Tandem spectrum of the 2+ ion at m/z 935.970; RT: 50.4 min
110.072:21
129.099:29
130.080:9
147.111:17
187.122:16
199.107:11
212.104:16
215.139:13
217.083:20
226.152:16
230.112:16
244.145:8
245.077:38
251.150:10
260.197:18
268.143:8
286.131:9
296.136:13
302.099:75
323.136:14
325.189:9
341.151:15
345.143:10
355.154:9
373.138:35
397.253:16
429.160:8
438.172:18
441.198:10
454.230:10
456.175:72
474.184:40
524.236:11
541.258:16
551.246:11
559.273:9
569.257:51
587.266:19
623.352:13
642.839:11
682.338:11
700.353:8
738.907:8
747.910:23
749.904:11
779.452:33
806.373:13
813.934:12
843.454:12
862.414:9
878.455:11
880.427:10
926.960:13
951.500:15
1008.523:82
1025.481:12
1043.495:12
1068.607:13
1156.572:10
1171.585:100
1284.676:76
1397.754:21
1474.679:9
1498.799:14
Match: DEGATILYGGDRPEHLK (confidence 99%)
PTMs: none | Elemental formula: C81H127N23O28 | Cleavages seen: 14 of 16 | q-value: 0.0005 | Neutral mass: 1869.925 Da
Peak annotations:
mz,ion
1171.59,y10+
1008.52,y9+
1284.68,y11+
302.10,b3+
456.18,b5-H2O+
569.26,b6-H2O+
474.18,b5+
245.08,b2+
373.14,b4+
779.45,y6+
110.07,Imm-H
1397.75,y12+
217.08,a2+
587.27,b6+
260.20,y2+
147.11,y1+
212.10,GAT-H2O internal
397.25,y3+
230.11,GAT internal
951.50,y8+
1498.80,y13+
926.96,precursor-H2O++
623.35,y5+
806.37,b15++
215.14,TI internal
813.93,y15++
682.34,b7-H2O+
749.90,y13++
878.46,y16++
642.84,y11++
251.15,HL internal
345.14,a4+
1474.68,b14+
559.27,a6+
700.35,b7+

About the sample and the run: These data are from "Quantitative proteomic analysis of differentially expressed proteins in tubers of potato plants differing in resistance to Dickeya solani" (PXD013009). This one is from Solanum tuberosum. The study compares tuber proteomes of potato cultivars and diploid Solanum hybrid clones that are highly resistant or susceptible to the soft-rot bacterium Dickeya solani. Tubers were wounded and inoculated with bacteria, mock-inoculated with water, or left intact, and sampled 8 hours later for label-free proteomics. Experimental condition: material: tuber tissue. Protease for the digest: trypsin. Instrument of acquisition: Q Exactive.